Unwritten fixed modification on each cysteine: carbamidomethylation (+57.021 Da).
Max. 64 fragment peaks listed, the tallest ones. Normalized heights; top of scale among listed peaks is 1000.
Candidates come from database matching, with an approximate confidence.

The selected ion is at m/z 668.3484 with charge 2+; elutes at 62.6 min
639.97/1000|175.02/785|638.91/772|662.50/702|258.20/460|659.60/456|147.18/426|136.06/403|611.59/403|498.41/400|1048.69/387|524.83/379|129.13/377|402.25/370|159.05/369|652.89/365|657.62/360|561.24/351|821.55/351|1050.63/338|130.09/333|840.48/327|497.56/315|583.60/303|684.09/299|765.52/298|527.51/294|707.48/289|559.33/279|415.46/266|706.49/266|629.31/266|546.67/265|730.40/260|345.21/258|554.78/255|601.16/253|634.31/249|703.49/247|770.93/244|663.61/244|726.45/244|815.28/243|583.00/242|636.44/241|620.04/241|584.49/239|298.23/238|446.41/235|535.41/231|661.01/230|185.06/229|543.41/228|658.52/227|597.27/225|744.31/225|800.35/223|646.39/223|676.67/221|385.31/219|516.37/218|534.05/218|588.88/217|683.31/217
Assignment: [+43.0058]-MIGGLFIYNHK (prob. 0.85)
Modifications: carbamylation on the N-terminus
Elemental formula: C62H94N16O15S
Theoretical neutral mass: 1334.6805 Da
Explained intensity: 28%
Cleavages seen: 7 of 10
Taxon: Mus musculus
Neutral mass: 1334.682 Da
Order not fixed by the main ion series: Y8-K11
Peak labels: y(1)-H2O = 129.13 | imm(Y) = 136.06 | y(1) or a(1) = 147.18 | b(1) = 175.02 | b(3) = 345.21 | b(4) = 402.25 | y(9)++ = 524.83 | y(4)-H2O = 543.41 | y(4) = 561.24 | precursor-H2O++ = 659.60 | b(6) = 662.50 | b(6) iso1 = 663.61 | y(6) = 821.55 | y(9) = 1048.69

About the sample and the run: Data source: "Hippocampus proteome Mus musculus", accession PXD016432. Material from Mus musculus was analysed. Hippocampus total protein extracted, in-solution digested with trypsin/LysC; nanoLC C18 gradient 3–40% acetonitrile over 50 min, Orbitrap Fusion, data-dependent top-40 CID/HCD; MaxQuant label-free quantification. Protein digestion was performed with trypsin. The instrument was Orbitrap Fusion ETD, and the fragmentation method was HCD. MS2 resolution: low (0.5 m/z tolerance).